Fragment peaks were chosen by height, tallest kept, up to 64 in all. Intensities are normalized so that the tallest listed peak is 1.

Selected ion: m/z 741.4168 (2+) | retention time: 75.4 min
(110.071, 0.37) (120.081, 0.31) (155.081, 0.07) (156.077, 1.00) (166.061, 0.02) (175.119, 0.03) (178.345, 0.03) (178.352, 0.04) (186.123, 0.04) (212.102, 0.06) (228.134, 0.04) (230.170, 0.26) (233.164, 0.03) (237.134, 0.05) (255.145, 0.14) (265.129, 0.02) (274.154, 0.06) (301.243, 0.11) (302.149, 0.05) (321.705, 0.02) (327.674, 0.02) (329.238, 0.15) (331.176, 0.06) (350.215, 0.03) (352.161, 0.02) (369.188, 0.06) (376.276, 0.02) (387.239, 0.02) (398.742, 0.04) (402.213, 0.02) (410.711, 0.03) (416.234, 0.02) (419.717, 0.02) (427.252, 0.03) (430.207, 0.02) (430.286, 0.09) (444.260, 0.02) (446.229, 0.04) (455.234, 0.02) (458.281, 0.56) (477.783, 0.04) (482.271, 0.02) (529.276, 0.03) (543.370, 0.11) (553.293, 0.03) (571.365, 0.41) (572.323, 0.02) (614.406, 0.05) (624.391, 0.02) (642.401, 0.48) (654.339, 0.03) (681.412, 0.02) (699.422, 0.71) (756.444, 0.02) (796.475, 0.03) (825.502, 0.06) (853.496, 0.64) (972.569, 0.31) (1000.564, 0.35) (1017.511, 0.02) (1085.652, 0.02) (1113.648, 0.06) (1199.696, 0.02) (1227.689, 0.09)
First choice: [TMT6plex]-VEIAGPGFINVH (99%)
Mods: a TMT 6/10/11-plex tag on the N-terminus; Intensity explained: 89%; Bond coverage: 11 of 11; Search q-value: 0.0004; Observed mass: 1480.819 Da; Specificity: one end was not made by the enzyme
Labelled peaks: 156.077 (y1), 255.145 (y2), 369.188 (y3), 482.271 (y4), 329.238 (b1), 458.281 (b2), 571.365 (b3), 642.401 (b4), 699.422 (b5), 796.475 (b6), 853.496 (b7), 1000.564 (b8), 1113.648 (b9), 1227.689 (b10), 237.134 (y2-H2O), 352.161 (y3-NH3), 624.391 (b4-H2O), 681.412 (b5-H2O), 301.243 (a1), 430.286 (a2), 543.370 (a3), 614.406 (a4), 825.502 (a7), 972.569 (a8), 1085.652 (a9), 1199.696 (a10), 155.081 (int GP), 212.102 (int GPG), 228.134 (int IN), 302.149 (int PGF), 529.276 (int PGFIN), 110.071 (imm H), 120.081 (imm F), 230.170 (whole tag)

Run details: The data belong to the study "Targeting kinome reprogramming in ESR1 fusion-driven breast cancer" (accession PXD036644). Organisms in this study: Homo sapiens and Mus musculus. Sample details: material: patient-derived xenograft tumor; clinical group: ER-positive breast cancer; fraction: 04. The proteins had been digested by trypsin. Fragmentation: HCD; instrument: LTQ Orbitrap.